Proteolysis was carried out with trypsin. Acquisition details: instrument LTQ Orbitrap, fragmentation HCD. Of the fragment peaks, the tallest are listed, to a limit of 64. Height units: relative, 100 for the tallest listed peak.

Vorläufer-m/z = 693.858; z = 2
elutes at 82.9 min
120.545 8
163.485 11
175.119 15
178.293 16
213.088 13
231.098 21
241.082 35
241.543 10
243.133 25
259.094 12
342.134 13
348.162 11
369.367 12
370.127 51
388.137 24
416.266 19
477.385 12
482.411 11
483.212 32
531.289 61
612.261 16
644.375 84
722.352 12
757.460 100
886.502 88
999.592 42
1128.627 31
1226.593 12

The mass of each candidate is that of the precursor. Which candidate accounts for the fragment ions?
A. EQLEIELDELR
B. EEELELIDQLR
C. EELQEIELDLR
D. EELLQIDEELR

Candidate B. Looking at matched b and y ions, we get 1 for A, 10 for B, 3 for C and 3 for D.

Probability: 0.99
Assigned peaks: 757.460 y6; 886.502 y7; 644.375 y5; 531.289 y4; 370.127 b3-H2O; 999.592 y8; 241.082 b2-H2O; 483.212 b4-H2O; 1128.627 y9; 243.133 internal EL; 388.137 b3; 231.098 a2; 416.266 y3; 612.261 b5-H2O; 175.119 y1; 259.094 b2